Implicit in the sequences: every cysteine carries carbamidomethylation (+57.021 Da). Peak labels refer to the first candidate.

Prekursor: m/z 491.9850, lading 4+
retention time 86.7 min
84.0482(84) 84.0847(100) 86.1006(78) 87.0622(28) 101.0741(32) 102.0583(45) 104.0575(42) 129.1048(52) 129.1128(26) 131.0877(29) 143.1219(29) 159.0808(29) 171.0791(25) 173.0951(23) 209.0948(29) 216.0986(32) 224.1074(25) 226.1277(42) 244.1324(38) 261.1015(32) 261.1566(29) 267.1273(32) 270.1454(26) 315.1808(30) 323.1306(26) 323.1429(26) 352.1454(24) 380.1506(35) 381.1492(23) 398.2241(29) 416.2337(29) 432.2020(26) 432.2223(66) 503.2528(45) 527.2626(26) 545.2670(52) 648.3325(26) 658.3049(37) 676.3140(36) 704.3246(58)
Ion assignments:
* 216.0986 = SAG internal
* 244.1324 = y2-NH3
* 261.1566 = y2
* 315.1808 = b2
* 398.2241 = b3-H2O
* 416.2337 = b3
* 432.2223 = y4
* 503.2528 = y5
* 527.2626 = b4-H2O
* 545.2670 = b4
* 658.3049 = b5-H2O
* 676.3140 = b5
* 704.3246 = y8
Rank 1: KWTEMEQSAGLGGSAGNNK (prob. 90%)
Modified residues: none
Molecular formula: C81H129N25O30S
Theoretical neutral mass: 1963.9058 Da
Precursor error: +2.6 ppm
Matched intensity: 34%
Cleavages seen: 8 of 18
Species: Helicobacter pylori

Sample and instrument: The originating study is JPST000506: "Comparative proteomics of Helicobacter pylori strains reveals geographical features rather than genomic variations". Peptides were produced with trypsin as the protease.